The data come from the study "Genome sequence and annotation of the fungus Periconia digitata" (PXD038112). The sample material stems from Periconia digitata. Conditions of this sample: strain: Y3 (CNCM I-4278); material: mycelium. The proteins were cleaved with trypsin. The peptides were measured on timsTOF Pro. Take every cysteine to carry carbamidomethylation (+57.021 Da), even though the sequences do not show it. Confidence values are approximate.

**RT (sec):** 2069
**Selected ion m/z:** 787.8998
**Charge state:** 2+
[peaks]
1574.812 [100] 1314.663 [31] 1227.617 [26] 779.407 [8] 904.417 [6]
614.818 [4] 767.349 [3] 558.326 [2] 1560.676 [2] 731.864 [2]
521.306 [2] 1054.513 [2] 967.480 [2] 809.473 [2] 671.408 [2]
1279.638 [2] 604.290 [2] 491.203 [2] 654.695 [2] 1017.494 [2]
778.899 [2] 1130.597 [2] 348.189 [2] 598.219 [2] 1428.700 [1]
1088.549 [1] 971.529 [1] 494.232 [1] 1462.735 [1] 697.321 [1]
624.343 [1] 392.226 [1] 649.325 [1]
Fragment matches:
m/z 491.20: y4
m/z 604.29: y5
m/z 767.35: y6
m/z 904.42: y7
m/z 1017.49: y8
m/z 1227.62: y10
m/z 348.19: b3
m/z 558.33: b5
m/z 671.41: b6
m/z 971.53: b8
m/z 1314.66: b11
m/z 1428.70: b12
m/z 649.33: y11-NH3²⁺
m/z 778.90: prec-H2O²⁺
m/z 779.41: prec-NH3²⁺
m/z 1574.81: prec
m/z 624.34: PLLHY internal
Proposed peptide: IFSPLLHYLDDNK 99%
Mods: none | Chemical formula: C74H111N17O21 | Precursor mass error: -18.4 ppm | Intensity explained: 87% | Bond coverage: 8 of 12 | Protein: Glucose-6-phosphate 1-dehydrogenase (PDIGIT_LOCUS6384, A0A9W4UBU6) | Position in protein: 453-465 | Observed mass: 1573.785 Da | Stretches of unproven order: I1-S3, P4-L5